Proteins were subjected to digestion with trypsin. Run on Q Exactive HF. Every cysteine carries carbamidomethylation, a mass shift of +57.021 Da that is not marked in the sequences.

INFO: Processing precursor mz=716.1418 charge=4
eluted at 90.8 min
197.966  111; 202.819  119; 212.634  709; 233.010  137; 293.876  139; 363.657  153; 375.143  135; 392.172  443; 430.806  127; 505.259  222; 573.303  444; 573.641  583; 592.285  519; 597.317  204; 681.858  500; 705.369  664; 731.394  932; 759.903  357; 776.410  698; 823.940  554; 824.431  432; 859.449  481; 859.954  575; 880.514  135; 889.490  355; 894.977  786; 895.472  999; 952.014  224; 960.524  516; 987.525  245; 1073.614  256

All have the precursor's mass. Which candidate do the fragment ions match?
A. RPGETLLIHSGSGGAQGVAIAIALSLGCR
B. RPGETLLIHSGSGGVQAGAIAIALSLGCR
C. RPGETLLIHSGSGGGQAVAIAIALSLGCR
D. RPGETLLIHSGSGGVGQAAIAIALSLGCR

D

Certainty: 0.99
Interpreted peaks: {"375.14": "y3-NH3", "392.17": "y3", "505.26": "y4", "573.30": "b18+++", "573.64": "b18+++ isotope", "592.29": "y5", "681.86": "b14++", "705.37": "y6", "731.39": "b15++", "759.90": "b16++", "776.41": "y7", "823.94": "b17++", "859.45": "b18++", "859.95": "b18++ isotope", "880.51": "b8", "889.49": "y8", "894.98": "b19++", "895.47": "b19++ isotope", "960.52": "y9", "1073.61": "y10"}